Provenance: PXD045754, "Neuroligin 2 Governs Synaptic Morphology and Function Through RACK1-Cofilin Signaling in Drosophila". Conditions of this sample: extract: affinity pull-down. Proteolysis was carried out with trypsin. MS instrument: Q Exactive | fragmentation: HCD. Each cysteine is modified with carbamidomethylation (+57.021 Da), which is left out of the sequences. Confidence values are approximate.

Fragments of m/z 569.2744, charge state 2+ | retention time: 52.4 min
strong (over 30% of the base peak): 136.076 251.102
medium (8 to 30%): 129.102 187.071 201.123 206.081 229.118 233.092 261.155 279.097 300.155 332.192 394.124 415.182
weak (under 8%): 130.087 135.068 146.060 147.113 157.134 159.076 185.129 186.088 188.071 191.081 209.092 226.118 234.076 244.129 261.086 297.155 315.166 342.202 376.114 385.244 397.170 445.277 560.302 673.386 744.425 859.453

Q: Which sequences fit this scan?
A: {"DYDALDIANK": 0.99}

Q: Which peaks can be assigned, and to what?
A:
m/z 129.102: y1-H2O
m/z 130.087: y1-NH3
m/z 136.076: Imm-Y
m/z 147.113: y1
m/z 157.134: internal-AL-CO
m/z 159.076: internal-DA-CO
m/z 185.129: internal-AL
m/z 186.088: internal-AN
m/z 187.071: internal-DA
m/z 201.123: internal-LD-CO
m/z 229.118: internal-LD
m/z 244.129: y2-NH3
m/z 251.102: a2
m/z 261.086: b2-H2O
m/z 261.155: y2
m/z 279.097: b2
m/z 300.155: internal-DAL
m/z 315.166: y3-NH3
m/z 332.192: y3
m/z 342.202: internal-LDI
m/z 376.114: b3-H2O
m/z 394.124: b3
m/z 415.182: internal-DALD
m/z 445.277: y4
m/z 560.302: y5
m/z 673.386: y6
m/z 744.425: y7
m/z 859.453: y8

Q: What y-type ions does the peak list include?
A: y1, y2, y3, y4, y5, y6, y7 and y8.

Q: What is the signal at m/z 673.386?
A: The peak at m/z 673.386 is y6: the last 6 residues (LDIANK), charge 1+.

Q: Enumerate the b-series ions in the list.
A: b2 and b3.

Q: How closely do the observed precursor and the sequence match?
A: Error in ppm: -0.6 (calculated m/z 569.2748).